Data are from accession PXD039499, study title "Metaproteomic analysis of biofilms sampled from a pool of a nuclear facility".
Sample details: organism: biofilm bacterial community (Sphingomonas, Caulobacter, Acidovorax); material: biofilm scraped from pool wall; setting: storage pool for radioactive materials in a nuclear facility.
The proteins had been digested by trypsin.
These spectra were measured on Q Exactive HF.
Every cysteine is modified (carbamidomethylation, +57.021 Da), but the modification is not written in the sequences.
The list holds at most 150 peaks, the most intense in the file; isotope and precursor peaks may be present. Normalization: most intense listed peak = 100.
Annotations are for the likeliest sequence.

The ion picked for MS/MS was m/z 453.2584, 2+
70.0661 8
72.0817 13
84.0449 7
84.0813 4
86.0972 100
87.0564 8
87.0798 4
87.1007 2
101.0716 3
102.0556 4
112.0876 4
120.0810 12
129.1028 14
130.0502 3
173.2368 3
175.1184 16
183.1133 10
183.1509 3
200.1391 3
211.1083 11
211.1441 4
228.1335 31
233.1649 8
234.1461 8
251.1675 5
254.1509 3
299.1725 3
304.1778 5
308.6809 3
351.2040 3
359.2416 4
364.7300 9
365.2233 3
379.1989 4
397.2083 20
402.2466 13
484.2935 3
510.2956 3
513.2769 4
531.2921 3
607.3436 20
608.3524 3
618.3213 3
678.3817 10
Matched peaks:
70.07 imm. P
84.08 imm. K-NH3
86.10 imm. L/I
87.06 imm. N
87.10 imm. L/I 13C
129.10 y1-H2O
183.15 int PI-CO
200.14 a2
211.11 b2-NH3
211.14 int PI
228.13 b2
234.15 y2
299.17 b3
304.18 y5^2+
379.20 b4-NH3
397.21 y3
510.30 y4
607.34 y5
608.35 y5 13C
678.38 y6
Peptide call: LNAPIYSK, 0.99
Molecular formula: C42H68N10O12
Cleavages seen: 5 of 7
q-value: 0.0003
Residues the ladder does not order: L1-N2, S7-K8